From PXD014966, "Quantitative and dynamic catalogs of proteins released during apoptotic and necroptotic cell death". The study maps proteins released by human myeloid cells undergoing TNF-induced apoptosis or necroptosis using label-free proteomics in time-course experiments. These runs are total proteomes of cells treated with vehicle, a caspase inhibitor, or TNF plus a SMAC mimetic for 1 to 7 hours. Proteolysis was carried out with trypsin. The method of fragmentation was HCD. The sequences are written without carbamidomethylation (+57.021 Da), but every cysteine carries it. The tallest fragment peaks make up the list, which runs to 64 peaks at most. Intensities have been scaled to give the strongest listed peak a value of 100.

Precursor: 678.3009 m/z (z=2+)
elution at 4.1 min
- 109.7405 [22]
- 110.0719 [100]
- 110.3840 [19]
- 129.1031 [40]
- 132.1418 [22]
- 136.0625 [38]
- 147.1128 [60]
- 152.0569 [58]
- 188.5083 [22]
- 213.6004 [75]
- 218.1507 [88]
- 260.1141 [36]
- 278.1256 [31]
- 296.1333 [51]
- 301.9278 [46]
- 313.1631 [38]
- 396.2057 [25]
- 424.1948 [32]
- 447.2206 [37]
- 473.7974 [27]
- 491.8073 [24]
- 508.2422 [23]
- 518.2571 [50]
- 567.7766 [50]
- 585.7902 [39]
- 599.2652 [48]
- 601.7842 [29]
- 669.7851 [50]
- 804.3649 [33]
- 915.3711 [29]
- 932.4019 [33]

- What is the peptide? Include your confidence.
  ASHQQNGDAGGDAK, probability 0.99

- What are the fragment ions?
  - 110.0719: imm(H)
- 129.1031: y1-H2O
- 147.1128: y1
- 218.1507: y2
- 278.1256: b3-H2O
- 296.1333: b3
- 424.1948: b4
- 447.2206: y5
- 518.2571: y6
- 599.2652: y12++
- 669.7851: precursor-NH3++
- 915.3711: y10-NH3
- 932.4019: y10

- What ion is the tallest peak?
  m/z 110.0719 represents imm(H), namely the immonium ion of histidine.